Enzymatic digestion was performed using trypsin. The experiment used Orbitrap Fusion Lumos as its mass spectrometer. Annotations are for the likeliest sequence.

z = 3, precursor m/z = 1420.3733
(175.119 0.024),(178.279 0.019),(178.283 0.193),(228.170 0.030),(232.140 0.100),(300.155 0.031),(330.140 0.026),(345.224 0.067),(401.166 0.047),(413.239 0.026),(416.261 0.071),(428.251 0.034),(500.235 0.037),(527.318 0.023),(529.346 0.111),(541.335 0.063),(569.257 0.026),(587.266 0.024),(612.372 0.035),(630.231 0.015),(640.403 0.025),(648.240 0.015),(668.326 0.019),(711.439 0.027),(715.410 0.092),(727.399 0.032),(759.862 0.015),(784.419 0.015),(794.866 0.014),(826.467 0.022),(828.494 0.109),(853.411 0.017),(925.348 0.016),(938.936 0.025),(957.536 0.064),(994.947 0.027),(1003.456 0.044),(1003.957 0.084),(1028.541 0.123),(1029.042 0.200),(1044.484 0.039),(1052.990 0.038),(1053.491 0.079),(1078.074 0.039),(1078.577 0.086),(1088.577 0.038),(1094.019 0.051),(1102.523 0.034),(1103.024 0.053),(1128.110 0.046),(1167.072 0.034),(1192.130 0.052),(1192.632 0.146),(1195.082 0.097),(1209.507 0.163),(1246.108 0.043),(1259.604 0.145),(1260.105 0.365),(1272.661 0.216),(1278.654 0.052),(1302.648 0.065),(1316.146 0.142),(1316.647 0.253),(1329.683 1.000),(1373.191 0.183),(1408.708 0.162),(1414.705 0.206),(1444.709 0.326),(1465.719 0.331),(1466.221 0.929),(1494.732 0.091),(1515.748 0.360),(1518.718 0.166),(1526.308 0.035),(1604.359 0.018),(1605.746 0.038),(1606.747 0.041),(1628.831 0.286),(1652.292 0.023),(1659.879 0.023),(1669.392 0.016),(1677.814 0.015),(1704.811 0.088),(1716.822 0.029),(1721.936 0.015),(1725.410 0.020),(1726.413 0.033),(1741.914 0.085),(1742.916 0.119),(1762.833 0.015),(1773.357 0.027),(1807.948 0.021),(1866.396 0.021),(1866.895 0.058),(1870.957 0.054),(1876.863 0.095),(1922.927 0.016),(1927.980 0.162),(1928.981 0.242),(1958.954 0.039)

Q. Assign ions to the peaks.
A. 175.119: y1+, 232.140: y2+, 345.224: y3+, 416.261: y4+, 529.346: y5+, 715.410: y7+, 828.494: y8+, 957.536: y9+, 1088.577: y10+, 1272.661: y12+, 1329.683: y13+, 1444.709: y14+, 1515.748: y15+, 1628.831: y16+, 1741.914: y17+, 1870.957: y18+, 1927.980: y19+, 1028.541: y20++, 1078.074: y21++, 1192.130: y23++, 330.140: b3+, 648.240: b6+, 925.348: b8+, 1209.507: b10+, 1518.718: b13+, 759.862: b13++, 1605.746: b14+, 1704.811: b15+, 1876.863: b17+, 938.936: b17++, 1003.456: b18++, 1052.990: b19++, 1102.523: b20++, 1195.082: b22++, 1259.604: b23++, 1316.146: b24++, 1465.719: b27++, 630.231: b6-H2O+, 794.866: b14-NH3++, 994.947: b18-NH3++, 1044.484: b19-NH3++, 1094.019: b20-NH3++, 1414.705: precursor-NH3+++, 228.170: internal-VK, 300.155: internal-GEI, 401.166: internal-VGDE, 413.239: internal-GEIL, 428.251: internal-KGEI, 1003.957: b18++ 13C, 1029.042: y20++ 13C, 1053.491: b19++ 13C, 1078.577: y21++ 13C, 1103.024: b20++ 13C, 1260.105: b23++ 13C, 1316.647: b24++ 13C, 1466.221: b27++ 13C, 1606.747: b14+ 13C, 1742.916: y17+ 13C, 1928.981: y19+ 13C

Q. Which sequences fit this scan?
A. SNQGTC[Carbamidomethyl]YNQRPIVSVGDEVVKGEILADGPSMELGELALGR
Certainty: 0.99

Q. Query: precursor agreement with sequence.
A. Theory gives m/z 1420.3739; the error is then -0.4 ppm.

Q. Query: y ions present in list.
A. y1, y2, y3, y4, y5, y7, y8, y9, y10, y12, y13, y14, y15, y16, y17, y18, y19, y20, y21 and y23.